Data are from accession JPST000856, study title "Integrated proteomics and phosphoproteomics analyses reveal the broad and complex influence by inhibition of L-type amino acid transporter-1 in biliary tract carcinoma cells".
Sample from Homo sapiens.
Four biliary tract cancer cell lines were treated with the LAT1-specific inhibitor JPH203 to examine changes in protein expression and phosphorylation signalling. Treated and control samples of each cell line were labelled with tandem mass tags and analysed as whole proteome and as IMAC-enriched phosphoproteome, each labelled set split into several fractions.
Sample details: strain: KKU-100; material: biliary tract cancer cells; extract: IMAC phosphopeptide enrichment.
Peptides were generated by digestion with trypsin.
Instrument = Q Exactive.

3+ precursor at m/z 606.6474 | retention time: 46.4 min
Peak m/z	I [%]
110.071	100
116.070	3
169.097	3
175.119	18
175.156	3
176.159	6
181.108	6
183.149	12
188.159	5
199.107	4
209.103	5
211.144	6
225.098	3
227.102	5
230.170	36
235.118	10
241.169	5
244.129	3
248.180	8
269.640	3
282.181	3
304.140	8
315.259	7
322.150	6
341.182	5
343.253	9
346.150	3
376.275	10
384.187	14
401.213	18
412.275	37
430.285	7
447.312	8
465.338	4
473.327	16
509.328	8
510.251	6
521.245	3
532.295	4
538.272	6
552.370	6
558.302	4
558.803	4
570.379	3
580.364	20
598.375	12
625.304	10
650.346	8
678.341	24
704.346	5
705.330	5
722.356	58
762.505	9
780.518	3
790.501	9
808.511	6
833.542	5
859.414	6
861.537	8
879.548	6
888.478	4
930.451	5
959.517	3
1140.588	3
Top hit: (tmt)-LS(ph)PAPLAHPSHPER
Assignment confidence: 99%
Modifications: a TMT 6/10/11-plex tag on the N-terminus and phosphorylation on S2 | Share of listed intensity explained: 77% | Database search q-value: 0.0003 | Protein: Transmembrane protein 131 (TMEM131, Q92545) | Location: 1321-1334
Ions assigned:
175.119	y1 +R
401.213	y3 +PE
538.272	y4 +H
269.640	y4^2+
625.304	y5 +S
722.356	y6 +P
859.414	y7 +H
930.451	y8 +A
1140.588	y10 +PL
343.253	b1 +(tmt)-L
510.251	b2 +S(ph)
678.341	b4 +PA
888.478	b6 +PL
959.517	b7 +A
384.187	y3-NH3
521.245	y4-NH3
704.346	y6-H2O
705.330	y6-NH3
412.275	b2-H3PO4
509.328	b3-H3PO4
580.364	b4-H3PO4
790.501	b6-H3PO4
861.537	b7-H3PO4
315.259	a1
650.346	a4
169.097	int(PA)
181.108	int(AH-CO)
183.149	int(PL-CO)
199.107	int(PE-CO)
209.103	int(AH)
211.144	int(PL)
225.098	int(SH)
227.102	int(PE)
235.118	int(HP)
282.181	int(APL)
304.140	int(HPS-H2O)
322.150	int(HPS)
110.071	imm H
230.170	cleaved tag